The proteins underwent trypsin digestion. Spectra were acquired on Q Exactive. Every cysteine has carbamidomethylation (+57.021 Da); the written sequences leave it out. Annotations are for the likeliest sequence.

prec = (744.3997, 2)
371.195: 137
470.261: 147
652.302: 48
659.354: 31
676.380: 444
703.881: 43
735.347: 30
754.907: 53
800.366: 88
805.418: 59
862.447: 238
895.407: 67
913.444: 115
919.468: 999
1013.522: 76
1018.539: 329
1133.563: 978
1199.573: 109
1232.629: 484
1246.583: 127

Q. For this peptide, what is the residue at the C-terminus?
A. Arginine, R.

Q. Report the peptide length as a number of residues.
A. Residues: 15.

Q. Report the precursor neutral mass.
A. 1486.785 Da [(m/z − 1.00728) × 2].

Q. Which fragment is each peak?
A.
919.468 → y9
1133.563 → y11
1232.629 → y12
676.380 → y6
1018.539 → y10
862.447 → y8
470.261 → b5
371.195 → internal-VDVG
805.418 → y7
659.354 → y6-NH3

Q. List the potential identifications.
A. GVVVDVGGEPGYAIR [99%]

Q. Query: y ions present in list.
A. y6, y7, y8, y9, y10, y11 and y12.

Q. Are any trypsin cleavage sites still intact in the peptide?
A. The peptide contains none.